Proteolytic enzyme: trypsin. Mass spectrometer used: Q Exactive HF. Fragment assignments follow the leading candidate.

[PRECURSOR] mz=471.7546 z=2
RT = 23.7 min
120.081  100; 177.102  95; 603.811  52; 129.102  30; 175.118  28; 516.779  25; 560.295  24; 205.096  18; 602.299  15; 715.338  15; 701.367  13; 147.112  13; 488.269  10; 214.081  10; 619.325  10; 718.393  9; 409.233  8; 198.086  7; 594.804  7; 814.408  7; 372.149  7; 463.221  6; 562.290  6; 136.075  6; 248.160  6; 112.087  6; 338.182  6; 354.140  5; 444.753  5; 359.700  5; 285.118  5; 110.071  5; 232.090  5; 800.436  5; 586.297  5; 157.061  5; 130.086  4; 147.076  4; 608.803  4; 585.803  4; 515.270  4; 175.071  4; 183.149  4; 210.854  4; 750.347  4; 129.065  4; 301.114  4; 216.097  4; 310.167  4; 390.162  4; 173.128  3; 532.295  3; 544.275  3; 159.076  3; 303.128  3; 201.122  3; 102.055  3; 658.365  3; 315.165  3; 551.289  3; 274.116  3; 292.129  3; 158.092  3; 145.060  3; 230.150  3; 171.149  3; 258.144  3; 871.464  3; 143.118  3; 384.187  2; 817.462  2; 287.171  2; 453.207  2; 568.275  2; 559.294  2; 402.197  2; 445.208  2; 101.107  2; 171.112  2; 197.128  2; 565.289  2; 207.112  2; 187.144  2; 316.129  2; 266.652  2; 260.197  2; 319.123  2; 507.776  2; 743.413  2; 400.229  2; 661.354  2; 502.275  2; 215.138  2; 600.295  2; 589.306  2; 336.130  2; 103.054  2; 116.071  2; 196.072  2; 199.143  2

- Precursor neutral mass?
  With 1.00728 as the proton mass, (m/z − 1.00728) × 2 = 941.495 Da.

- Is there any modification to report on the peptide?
  No, none to report.

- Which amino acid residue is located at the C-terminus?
  Arginine (R).

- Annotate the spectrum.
  175.118 y1, 338.182 y2, 568.275 y4, 715.338 y5, 814.408 y6, 158.092 y1-NH3, 101.107 a1, 102.055 immonium E, 112.087 immonium R-NH3, 120.081 immonium F, 136.075 immonium Y

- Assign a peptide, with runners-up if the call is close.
  KVFTEYR 98%

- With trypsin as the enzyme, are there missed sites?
  The peptide has 1, after K1.

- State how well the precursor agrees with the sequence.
  The m/z calculates to 471.7558, so the error is -2.6 ppm.

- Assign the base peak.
  Ion: immonium F. m/z: 120.081. Corresponds to the immonium ion of phenylalanine.

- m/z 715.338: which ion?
  The peak at m/z 715.338 belongs to y5, i.e. the last 5 residues (FTEYR), charge 1+.